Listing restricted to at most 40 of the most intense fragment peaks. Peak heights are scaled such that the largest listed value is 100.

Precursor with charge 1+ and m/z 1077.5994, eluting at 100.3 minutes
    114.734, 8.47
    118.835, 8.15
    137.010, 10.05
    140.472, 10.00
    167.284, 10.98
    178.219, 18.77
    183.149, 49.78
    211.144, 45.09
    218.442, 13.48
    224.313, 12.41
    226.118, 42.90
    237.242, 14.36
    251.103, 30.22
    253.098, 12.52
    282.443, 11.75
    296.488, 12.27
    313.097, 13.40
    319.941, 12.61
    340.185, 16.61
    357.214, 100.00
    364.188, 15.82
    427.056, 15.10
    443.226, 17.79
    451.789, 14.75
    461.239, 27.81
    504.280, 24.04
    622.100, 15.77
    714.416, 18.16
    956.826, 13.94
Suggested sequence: SYIPLFPQL
Assignment confidence: low
Other contenders: SYIPIFPQL - low
I/L variants: identical fragment masses.
Identified fragments (best match):
b2 251.10
y3 357.21
b3 364.19
b4-H2O 443.23
b4 461.24
y4 504.28
y6 714.42

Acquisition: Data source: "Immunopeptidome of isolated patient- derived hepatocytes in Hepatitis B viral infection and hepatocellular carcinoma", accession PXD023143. Source organism: Homo sapiens. The sample: extract: HLA-I bound peptides (immunoprecipitation). Digestion enzyme: none used. Precursors were fragmented using HCD; instrument: Orbitrap Fusion Lumos.